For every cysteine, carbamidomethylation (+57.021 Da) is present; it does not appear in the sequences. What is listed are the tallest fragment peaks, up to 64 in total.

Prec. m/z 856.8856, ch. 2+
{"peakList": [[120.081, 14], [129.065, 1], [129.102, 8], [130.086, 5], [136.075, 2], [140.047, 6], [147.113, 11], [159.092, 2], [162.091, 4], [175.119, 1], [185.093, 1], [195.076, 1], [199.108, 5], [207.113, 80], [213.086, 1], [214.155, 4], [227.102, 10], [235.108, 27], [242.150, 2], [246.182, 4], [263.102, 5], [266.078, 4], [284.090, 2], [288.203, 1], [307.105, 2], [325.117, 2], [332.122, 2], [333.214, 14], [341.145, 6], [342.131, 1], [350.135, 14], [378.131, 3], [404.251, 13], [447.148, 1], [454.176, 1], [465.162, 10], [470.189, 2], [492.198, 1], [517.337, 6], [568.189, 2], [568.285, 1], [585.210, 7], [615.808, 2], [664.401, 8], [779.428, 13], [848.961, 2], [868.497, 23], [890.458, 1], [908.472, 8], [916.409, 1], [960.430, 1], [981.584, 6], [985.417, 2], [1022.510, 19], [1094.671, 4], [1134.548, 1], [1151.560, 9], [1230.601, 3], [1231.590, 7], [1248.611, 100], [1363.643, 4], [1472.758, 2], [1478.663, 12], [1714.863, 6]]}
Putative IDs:
#1 SFDDPENEDFLASVK - near certain, 99%
Formula: C75H109N17O29 | Theoretical neutral mass: 1711.7577 Da | Mass error: -0.6 ppm | Bond coverage: 13 of 14 | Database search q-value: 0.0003 | Protein's organism: Nematostella vectensis | Stretches of unproven order: S1-F2
Explained peaks: 120.081: Imm-F, 129.102: y1-H2O, 130.086: y1-NH3, 147.113: y1, 185.093: int. DP-CO, 199.108: int. PE-CO, 207.113: a2, 213.086: int. DP, 227.102: int. PE, 235.108: b2, 246.182: y2, 263.102: int. FD, 332.122: b3-H2O, 333.214: y3, 341.145: int. PEN, 342.131: int. DPE, 350.135: b3, 378.131: int. FDD, 404.251: y4, 447.148: b4-H2O, 465.162: b4, 470.189: int. PENE, 517.337: y5, 615.808: y11-H2O^2+, 664.401: y6, 779.428: y7, 890.458: y8-H2O, 908.472: y8, 1022.510: y9, 1151.560: y10, 1230.601: y11-H2O, 1231.590: y11-NH3, 1248.611: y11, 1363.643: y12, 1478.663: y13

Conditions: The sample was taken from Nematostella vectensis. The digest was prepared with trypsin. The spectra were recorded on Q Exactive. Fragment m/z values are singly charged equivalents where a charge could be assigned, and as recorded otherwise.